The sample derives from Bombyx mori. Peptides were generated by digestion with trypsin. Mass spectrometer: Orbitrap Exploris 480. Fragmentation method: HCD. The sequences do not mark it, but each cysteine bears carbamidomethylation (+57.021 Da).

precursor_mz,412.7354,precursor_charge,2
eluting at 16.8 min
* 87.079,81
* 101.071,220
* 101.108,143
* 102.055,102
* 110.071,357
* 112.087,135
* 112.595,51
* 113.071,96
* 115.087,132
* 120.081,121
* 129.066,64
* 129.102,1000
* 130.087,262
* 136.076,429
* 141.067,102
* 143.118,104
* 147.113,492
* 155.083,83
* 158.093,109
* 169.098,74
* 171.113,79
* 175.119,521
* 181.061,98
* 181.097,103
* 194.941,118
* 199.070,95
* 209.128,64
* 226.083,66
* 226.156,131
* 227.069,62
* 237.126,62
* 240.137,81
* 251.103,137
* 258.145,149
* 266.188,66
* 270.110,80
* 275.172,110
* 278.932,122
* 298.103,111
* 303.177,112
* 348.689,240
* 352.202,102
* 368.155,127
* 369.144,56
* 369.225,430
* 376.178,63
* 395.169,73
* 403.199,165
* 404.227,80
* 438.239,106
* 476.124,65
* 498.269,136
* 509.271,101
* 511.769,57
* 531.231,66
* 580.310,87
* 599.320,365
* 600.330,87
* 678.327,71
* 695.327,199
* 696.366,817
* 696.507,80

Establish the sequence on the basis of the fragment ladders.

A precursor at m/z 412.7354 with charge 2+ means a neutral mass of 823.456 Da.

y series, C-terminal end first, starting from the mass of water plus a proton (19.018):
y1 175.119: +156.101 = R
y3 369.225: +194.106 = a gap consistent with P + P
y4 498.269: +129.044 = E
y5 599.320: +101.051 = T
y6 696.366: +97.046 = P
From the final y ion to the whole peptide (MH+): 128.10 = K

The steps fix KPTE[194.106]R, where a mass stands for residues that they leave open.

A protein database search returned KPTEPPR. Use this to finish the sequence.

PP weighs 194.106, for the gap of 194.106.
Whole peptide: calculated 823.455 Da, measured 823.456.

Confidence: very high, 98%
Fragment annotation: 175.12: y1, 369.23: y3, 498.27: y4, 599.32: y5, 696.37: y6, 348.69: y6++, 226.16: b2, 158.09: y1-NH3, 352.20: y3-NH3, 209.13: b2-NH3, 438.24: b4-H2O, 101.11: a1, 404.23: prec-NH3++, 102.06: immonium E, 112.09: immonium R-NH3